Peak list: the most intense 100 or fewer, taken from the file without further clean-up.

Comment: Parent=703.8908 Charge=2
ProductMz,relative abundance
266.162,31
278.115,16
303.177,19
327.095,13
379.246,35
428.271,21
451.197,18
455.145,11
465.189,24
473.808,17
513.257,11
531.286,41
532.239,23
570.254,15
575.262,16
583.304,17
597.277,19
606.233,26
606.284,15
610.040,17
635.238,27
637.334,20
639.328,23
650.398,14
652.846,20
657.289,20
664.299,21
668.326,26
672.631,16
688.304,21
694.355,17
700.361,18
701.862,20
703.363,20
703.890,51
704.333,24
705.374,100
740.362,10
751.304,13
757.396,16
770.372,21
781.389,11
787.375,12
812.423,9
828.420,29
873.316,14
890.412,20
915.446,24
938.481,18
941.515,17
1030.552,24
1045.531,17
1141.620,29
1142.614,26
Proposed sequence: KHLSLAPEVEQR (prob. 0.99)
Formula: C61H103N19O19; Calculated mass: 1405.7678 Da; Precursor mass error: -0.5 ppm; Explained intensity: 27%; Backbone bonds with an ion: 7 of 11; Neutral mass: 1405.767 Da
Annotated peaks: 266.162 is b2; 303.177 is y2; 379.246 is b3; 531.286 is y4; 650.398 is b6; 703.890 is precursor++; 740.362 is y6-NH3; 757.396 is y6; 828.420 is y7; 941.515 is y8; 1141.620 is y10; 1142.614 is y10 iso1

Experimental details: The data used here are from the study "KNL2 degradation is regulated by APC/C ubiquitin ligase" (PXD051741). Source organism: Arabidopsis thaliana. Recorded for this sample: extract: IgG bead affinity purification, in-gel tryptic digest. Digestion of the proteins employed trypsin. Instrument: maXis.